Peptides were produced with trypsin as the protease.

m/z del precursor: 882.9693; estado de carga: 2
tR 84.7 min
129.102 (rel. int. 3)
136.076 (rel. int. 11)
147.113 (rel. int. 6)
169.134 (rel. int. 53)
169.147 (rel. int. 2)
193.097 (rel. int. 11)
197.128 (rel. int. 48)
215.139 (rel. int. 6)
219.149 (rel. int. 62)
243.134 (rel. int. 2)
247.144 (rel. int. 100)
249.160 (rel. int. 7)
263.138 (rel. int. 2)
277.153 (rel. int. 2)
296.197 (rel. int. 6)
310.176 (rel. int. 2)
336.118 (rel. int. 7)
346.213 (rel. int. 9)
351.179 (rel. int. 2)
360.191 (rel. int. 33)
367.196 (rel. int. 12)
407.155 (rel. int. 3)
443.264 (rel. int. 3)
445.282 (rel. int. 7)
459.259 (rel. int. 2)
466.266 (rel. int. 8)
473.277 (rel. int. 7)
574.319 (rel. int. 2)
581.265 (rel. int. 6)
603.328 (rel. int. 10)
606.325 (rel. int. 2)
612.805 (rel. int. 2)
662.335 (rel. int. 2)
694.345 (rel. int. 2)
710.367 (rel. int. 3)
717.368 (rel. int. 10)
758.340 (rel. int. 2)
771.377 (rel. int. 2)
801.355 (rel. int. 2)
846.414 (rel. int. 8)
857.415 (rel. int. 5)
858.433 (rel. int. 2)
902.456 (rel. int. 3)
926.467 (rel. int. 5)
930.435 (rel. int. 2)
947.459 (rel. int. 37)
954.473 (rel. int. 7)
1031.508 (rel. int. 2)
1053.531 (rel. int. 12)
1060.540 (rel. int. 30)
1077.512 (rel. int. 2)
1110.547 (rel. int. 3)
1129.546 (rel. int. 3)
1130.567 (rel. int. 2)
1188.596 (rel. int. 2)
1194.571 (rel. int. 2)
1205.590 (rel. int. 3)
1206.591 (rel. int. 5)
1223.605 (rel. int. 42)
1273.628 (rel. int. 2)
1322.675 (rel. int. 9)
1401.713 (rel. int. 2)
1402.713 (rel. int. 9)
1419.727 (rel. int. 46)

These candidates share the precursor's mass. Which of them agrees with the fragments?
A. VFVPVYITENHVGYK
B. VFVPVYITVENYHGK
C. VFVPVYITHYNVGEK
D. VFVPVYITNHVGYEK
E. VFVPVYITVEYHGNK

VFVPVYITENHVGYK, option A.

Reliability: 0.99
Fragment matches:
y1 147.113
y2 310.176
y3 367.196
y4 466.266
y5 603.328
y6 717.368
y7 846.414
y8 947.459
y9 1060.540
y10 1223.605
y11 1322.675
y12 1419.727
y12++ 710.367
b2 247.144
b3 346.213
b4 443.264
y1-H2O 129.102
y8-NH3 930.435
y10-H2O 1205.590
y12-H2O 1401.713
y12-NH3 1402.713
a2 219.149
int(VP-CO) 169.134
int(VP) 197.128
int(IT) 215.139
int(YI-CO) 249.160
int(VY) 263.138
int(YI) 277.153
int(VPV) 296.197
int(NHV) 351.179
int(PVY) 360.191
int(VPVY) 459.259
int(PVYI) 473.277
int(PVYIT) 574.319
imm Y 136.076